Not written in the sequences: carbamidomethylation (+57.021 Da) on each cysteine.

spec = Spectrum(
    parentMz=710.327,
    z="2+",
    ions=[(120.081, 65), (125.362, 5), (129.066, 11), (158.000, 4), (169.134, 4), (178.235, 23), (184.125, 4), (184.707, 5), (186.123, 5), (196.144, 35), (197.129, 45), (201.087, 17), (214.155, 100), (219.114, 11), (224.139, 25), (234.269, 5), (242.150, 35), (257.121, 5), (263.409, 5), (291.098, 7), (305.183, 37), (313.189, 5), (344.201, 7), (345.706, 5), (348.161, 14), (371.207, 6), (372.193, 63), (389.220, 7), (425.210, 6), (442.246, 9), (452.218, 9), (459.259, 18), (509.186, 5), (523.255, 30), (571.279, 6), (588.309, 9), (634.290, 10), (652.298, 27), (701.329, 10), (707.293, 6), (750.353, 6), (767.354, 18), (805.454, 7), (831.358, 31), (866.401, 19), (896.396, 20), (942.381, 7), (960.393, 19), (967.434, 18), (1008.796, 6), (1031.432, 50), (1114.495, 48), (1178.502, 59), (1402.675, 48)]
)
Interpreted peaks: a(2) 214.155 | immonium F 120.081 | b(3)-NH3 372.193 | y(10) 1178.502 | y(9) 1031.432 | y(3) 305.183 | b(2) 242.150 | y(7) 831.358 | b(2)-H2O 224.139 | y(8) 960.393 | internal AE 201.087 | internal FA 219.114 | precursor-H2O++ 701.329 | b(4)-H2O 442.246 | b(3) 389.220 | y(8)-H2O 942.381 | b(5)-H2O 571.279 | b(3)-H2O 371.207 | y(2)-H2O 186.123
Peptide candidates: {"QIFAEYEAM[+31.9898]TGK": "35%"}
Observed mass: 1418.639 Da

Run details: Species listed for the study: Spodoptera frugiperda and Trichoplusia ni. Sample conditions: strain: High Five; material: cells; extract: tryptic peptides, high pH reversed-phase prefractionated; method: MaxQuant Andromeda peak list, HCD FTMS. The proteins underwent trypsin digestion. Processing: isotope clusters collapsed and converted to charge 1; other peaks left as measured.